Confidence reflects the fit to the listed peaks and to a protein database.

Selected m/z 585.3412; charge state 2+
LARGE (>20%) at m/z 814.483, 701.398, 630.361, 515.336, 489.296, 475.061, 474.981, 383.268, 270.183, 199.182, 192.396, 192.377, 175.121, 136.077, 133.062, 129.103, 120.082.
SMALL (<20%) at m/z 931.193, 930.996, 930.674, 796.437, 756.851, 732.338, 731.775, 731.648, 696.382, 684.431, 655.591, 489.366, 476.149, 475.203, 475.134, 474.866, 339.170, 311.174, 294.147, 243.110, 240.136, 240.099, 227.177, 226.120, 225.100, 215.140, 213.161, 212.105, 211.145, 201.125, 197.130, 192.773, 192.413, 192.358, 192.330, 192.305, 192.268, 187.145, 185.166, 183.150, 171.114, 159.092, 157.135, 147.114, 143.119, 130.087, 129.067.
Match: QNLLADIQVR
Est. probability: 0.99
Chemical formula: C50H88N16O16 | Calculated monoisotopic mass: 1168.6564 Da | Error: +9.8 ppm | Intensity explained: 19% | Bonds covered: 6 of 9 | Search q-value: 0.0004 | Taxon: Homo sapiens | Measured neutral mass: 1168.668 Da | Residues the ladder does not order: Q1-N2, I7-V9
Peak identities:
y1	175.121
y6	701.398
y7	814.483
y4	515.336
y5	630.361
b2-H2O	225.100
b3-NH3	339.170
b2	243.110

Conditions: In terms of species, the sample is from Homo sapiens. Recorded for this sample: strain: HEK293T; material: cells; treatment: untreated; extract: tandem affinity purification (streptavidin and S-protein beads). Digestion was done with trypsin. How were the spectra acquired? On Q Exactive, using HCD.